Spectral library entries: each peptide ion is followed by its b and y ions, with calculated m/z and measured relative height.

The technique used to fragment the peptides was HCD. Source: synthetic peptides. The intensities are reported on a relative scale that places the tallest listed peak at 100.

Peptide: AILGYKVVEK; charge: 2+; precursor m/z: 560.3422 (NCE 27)
    147.1128|16.7 y1
    185.1284|44.4 b2
    276.1554|5.6 y2
    298.2125|11.1 b3
    411.7396|5.6 y7 2+
    468.2816|100.0 y8 2+
    524.8237|16.7 y9 2+
    602.3872|5.6 y5
    745.4607|5.6 b7
    765.4505|11.1 y6
    822.4720|61.1 y7
    844.5291|11.1 b8
    935.5560|77.8 y8
    973.5717|11.1 b9

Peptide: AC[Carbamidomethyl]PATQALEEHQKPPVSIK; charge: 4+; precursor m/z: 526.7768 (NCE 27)
    147.1128|4.6 y1
    232.0750|25.3 b2
    468.9330|2.3 y12 3+
    517.3113|3.4 y9 2+
    543.3501|2.3 y5
    568.9808|2.3 y15 3+
    581.8326|3.4 y10 2+
    592.6599|2.3 y16 3+
    625.0108|100.0 y17 3+
    640.4028|6.9 y6
    646.3539|8.0 y11 2+
    702.8959|10.3 y12 2+
    732.8486|2.3 b13 2+
    738.4145|16.1 y13 2+
    768.4978|2.3 y7
    802.4437|4.6 y14 2+
    852.9676|14.9 y15 2+
    879.4356|3.4 b16 2+
    888.4861|8.0 y16 2+

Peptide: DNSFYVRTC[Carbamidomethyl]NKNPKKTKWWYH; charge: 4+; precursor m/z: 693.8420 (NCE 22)
    156.0768|10.0 y1
    230.0771|20.0 b2
    317.1092|7.0 b3
    464.1776|2.0 b4
    524.7718|1.0 y7 2+
    618.3090|3.0 b15 3+
    637.3456|3.0 y9 2+
    683.0196|4.0 y15 3+
    691.2987|2.0 y4
    693.3170|100.0 b11 2+
    716.0424|11.0 y16 3+
    770.3969|29.0 y17 3+
    818.7427|2.0 b19 3+
    819.4197|31.0 y18 3+
    848.4304|59.0 y19 3+
    873.0972|10.0 b20 3+

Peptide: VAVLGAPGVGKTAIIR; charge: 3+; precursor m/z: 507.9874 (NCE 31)
    171.1128|32.0 b2
    175.1190|4.0 y1
    270.1812|23.0 b3
    379.7478|1.0 y7 2+
    429.2820|2.0 y8 2+
    457.7927|3.0 y9 2+
    472.3242|2.0 y4
    506.3191|100.0 y10 2+
    541.8376|10.0 y11 2+
    561.3375|1.0 b13 2+
    570.3484|50.0 y12 2+
    573.3719|6.0 y5
    617.8795|1.0 b14 2+
    626.8904|42.0 y13 2+
    676.4246|15.0 y14 2+
    701.4669|3.0 y6
    711.9432|6.0 y15 2+
    758.4883|20.0 y7
    857.5567|3.0 y8
    914.5782|6.0 y9
    1011.6309|23.0 y10
    1139.6896|4.0 y12

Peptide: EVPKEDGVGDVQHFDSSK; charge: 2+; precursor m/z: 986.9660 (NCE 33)
    147.1128|2.0 y1
    229.1183|2.0 b2
    234.1448|2.0 y2
    321.1768|14.0 y3
    436.2038|10.0 y4
    583.2722|13.0 y5
    627.3041|6.0 b12 2+
    720.3311|18.0 y6
    760.3366|3.0 y14 2+
    824.3841|6.0 y15 2+
    848.3897|8.0 y7
    872.9105|100.0 y16 2+
    922.4447|3.0 y17 2+
    947.4581|14.0 y8
    1026.4739|3.0 b10
    1062.4851|3.0 y9
    1119.5065|19.0 y10
    1218.5750|3.0 y11
    1275.5964|20.0 y12
    1390.6233|9.0 y13
    1519.6659|8.0 y14

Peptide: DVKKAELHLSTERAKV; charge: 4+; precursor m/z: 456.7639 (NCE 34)
    118.0863|55.9 y1
    215.1026|29.4 b2
    246.1812|11.8 y2
    317.2183|5.9 y3
    343.1976|5.9 b3
    347.5331|52.9 y9 3+
    352.2085|5.9 y6 2+
    385.2278|35.3 y10 3+
    395.7245|32.3 y7 2+
    451.9210|29.4 y12 3+
    452.2665|91.2 y8 2+
    461.2613|67.6 b8 2+
    473.3195|11.8 y4
    494.6193|67.6 y13 3+
    503.2791|14.7 b13 3+
    517.8033|11.8 b9 2+
    520.7960|73.5 y9 2+
    526.9581|5.9 b14 3+
    537.3176|94.1 y14 3+
    542.3297|5.9 b5
    561.3193|11.8 b10 2+
    569.6564|20.6 b15 3+
    570.3405|47.1 y15 3+
    577.3380|17.7 y10 2+
    602.3621|11.8 y5
    641.8593|11.8 y11 2+
    671.3723|14.7 b6
    676.3644|5.9 b12 2+
    677.3779|55.9 y12 2+
    703.4097|35.3 y6
    741.4254|47.1 y13 2+
    784.4564|5.9 b7
    790.4418|100.0 y7
    805.4728|8.8 y14 2+
    903.5258|38.2 y8
    1040.5847|5.9 y9

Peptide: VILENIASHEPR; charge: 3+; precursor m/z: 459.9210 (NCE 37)
    175.1190|23.0 y1
    213.1598|25.0 b2
    269.6403|7.0 y4 2+
    272.1717|95.0 y2
    313.1562|7.0 y5 2+
    348.6748|9.0 y6 2+
    401.2143|12.0 y3
    405.2169|5.0 y7 2+
    462.2383|6.0 y8 2+
    526.7596|5.0 y9 2+
    538.2732|23.0 y4
    583.3016|6.0 y10 2+
    625.3052|58.0 y5
    639.8437|2.0 y11 2+
    696.3423|100.0 y6
    809.4265|21.0 y7
    923.4694|34.0 y8
    1052.5120|12.0 y9
    1165.5961|2.0 y10

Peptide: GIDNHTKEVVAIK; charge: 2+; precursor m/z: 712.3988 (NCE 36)
    147.1128|100.0 y1
    171.1128|23.0 b2
    260.1969|45.0 y2
    331.2340|49.0 y3
    448.2170|19.0 b8 2+
    497.7513|10.0 b9 2+
    512.8111|25.0 y9 2+
    537.2416|23.0 b5
    547.2855|9.0 b10 2+
    582.8040|9.0 b11 2+
    638.2892|22.0 b6
    766.3842|12.0 b7
    786.5084|9.0 y7
    887.5560|28.0 y8
    895.4268|32.0 b8
    994.4952|34.0 b9
    1164.6007|30.0 b11

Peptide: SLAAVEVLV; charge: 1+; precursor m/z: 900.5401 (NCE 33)
    201.1234|34.0 b2
    231.1703|13.0 y2
    272.1605|83.0 b3
    343.1976|100.0 b4
    442.2660|47.0 b5
    571.3086|55.0 b6
    670.3770|11.0 b7